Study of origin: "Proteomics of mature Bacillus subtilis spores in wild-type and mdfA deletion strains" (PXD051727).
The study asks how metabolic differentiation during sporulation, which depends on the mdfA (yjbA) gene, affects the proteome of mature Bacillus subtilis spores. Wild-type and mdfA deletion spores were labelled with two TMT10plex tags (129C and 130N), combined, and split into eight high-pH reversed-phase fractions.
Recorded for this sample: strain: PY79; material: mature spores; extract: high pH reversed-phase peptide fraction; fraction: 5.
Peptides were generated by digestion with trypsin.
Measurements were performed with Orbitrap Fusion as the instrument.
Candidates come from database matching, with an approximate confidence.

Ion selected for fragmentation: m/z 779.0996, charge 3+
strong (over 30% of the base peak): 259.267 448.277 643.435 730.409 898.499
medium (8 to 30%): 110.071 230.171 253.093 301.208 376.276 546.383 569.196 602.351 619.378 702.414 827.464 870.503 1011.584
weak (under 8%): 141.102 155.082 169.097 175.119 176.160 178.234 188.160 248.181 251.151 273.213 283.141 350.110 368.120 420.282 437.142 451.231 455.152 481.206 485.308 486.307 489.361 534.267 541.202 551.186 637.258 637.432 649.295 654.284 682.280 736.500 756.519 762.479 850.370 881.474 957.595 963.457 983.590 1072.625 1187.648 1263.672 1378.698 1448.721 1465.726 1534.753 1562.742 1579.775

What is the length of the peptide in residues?
It contains 18 residues.

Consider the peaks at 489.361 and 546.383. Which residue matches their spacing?
Difference 57.022, in line with glycine (G) (residue mass 57.021).

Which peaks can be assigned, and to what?
376.276,y1
489.361,y2
546.383,y3
643.435,y4
756.519,y5
957.595,y7
1072.625,y8
1187.648,y9
301.208,b1
448.277,b2
602.351,b4
730.409,b5
827.464,b6
898.499,b7
1011.584,b8
1263.672,b10
1378.698,b11
1465.726,b12
1579.775,b13
881.474,b7-NH3
1562.742,b13-NH3
273.213,a1
420.282,a2
702.414,a5
870.503,a7
983.590,a8
141.102,int. PA-CO
155.082,int. PG
169.097,int. PA
251.151,int. IH
253.093,int. HD
283.141,int. PGQ
368.120,int. HDD
451.231,int. PGQPA
455.152,int. HDDS
481.206,int. IHDD
534.267,int. PAIHD
649.295,int. PAIHDD
110.071,H immonium
230.171,intact tag

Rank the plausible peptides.
1. [TMT6plex]-AFPGQPAIHDDSNIPGLK[TMT6plex]	99%

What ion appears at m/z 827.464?
The signal at m/z 827.464 corresponds to b6, namely the first 6 residues (AFPGQP), charge 1+.

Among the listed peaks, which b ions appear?
b1, b2, b4, b5, b6, b7, b8, b10, b11, b12 and b13.